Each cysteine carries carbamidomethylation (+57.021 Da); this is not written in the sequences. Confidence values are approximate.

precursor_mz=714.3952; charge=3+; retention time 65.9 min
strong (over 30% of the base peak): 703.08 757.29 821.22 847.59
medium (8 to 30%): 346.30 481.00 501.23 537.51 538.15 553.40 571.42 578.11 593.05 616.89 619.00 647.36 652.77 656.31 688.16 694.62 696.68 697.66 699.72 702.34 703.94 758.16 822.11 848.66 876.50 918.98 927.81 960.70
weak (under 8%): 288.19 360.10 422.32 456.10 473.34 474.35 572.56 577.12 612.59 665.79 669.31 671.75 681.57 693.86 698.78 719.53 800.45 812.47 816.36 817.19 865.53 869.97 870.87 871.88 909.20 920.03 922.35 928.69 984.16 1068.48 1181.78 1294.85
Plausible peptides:
* WTNVKPQVDLIEFPKGNR | 0.90
Mods: none
Calculated monoisotopic mass: 2140.1429 Da
Backbone bonds with an ion: 12 of 17
Annotated peaks: [(346.30, "y3 +GNR"), (474.35, "y4 +K"), (571.42, "y5 +P"), (847.59, "y7 +EF"), (960.70, "y8 +I"), (481.00, "y8(2+)"), (537.51, "y9(2+) +L"), (757.29, "y13(2+)"), (821.22, "y14(2+) +K"), (870.87, "y15(2+) +V"), (927.81, "y16(2+) +N"), (619.00, "y16(3+)"), (652.77, "y17(3+) +T"), (288.19, "b2 +WT"), (501.23, "b4 +NV"), (1068.48, "b9"), (1181.78, "b10 +L"), (1294.85, "b11 +I"), (984.16, "b17(2+)"), (553.40, "y5-H2O"), (699.72, "y12-H2O(2+)"), (572.56, "y5+i"), (848.66, "y7+i")]

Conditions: Conditions of this sample: material: root nodule bacteroids. Enzymatic digestion was performed using trypsin. Spectra were recorded on LTQ Orbitrap using CID fragmentation. The fragment scans are low resolution (about ±0.5 m/z).